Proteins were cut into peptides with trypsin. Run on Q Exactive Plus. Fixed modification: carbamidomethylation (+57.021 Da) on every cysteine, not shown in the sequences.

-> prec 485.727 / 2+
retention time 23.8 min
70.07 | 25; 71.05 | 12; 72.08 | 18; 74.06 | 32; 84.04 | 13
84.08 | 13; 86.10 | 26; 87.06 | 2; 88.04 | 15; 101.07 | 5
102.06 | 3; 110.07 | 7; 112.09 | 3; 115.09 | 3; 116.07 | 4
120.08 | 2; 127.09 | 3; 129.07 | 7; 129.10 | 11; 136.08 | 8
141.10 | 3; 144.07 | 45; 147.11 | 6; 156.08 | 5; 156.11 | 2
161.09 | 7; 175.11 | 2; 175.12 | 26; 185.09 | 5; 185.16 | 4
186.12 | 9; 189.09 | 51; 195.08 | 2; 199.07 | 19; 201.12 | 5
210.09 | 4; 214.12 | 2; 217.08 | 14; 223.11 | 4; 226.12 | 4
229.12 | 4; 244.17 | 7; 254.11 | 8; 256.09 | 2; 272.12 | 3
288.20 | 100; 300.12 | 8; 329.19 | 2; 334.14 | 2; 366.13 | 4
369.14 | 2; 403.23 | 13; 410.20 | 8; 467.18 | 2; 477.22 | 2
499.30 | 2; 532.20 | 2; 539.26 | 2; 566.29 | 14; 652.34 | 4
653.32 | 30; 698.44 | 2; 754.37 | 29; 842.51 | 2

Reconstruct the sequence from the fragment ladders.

The 2+ precursor ion, m/z 485.727, has neutral mass 969.439 Da.

The y ions, taken from the C-terminus, build up from water plus a proton (19.018):
y1 175.12: +156.10 = R
y2 288.20: +113.08 = L/I
y3 403.23: +115.03 = D
y4 566.29: +163.06 = Y
y5 653.32: +87.03 = S
y6 754.37: +101.05 = T
Whole peptide (MH+) minus the last y ion: 216.08 = a gap that may be D + T, or E + S (this step gives no order)

From these steps alone: {216.08}TSYDLR. Leu and Ile weigh the same, so both are written L.

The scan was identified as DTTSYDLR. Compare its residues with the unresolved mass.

216.08 = DT (calculated 216.075)
Total: 969.440 Da calculated, 969.439 Da from the precursor.

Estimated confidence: 0.99
Matched peaks: y2 = 288.20, a2 = 189.09, imm. T = 74.06, y5 = 653.32, y6 = 754.37, imm. L/I = 86.10, y1 = 175.12, b2-H2O = 199.07, a1 = 88.04, b2 = 217.08, y4 = 566.29, y3 = 403.23, b3-H2O = 300.12, imm. Y = 136.08, int. DL-CO = 201.12, int. SYD = 366.13, int. DL = 229.12, imm. R-NH3 = 112.09, int. TSYD = 467.18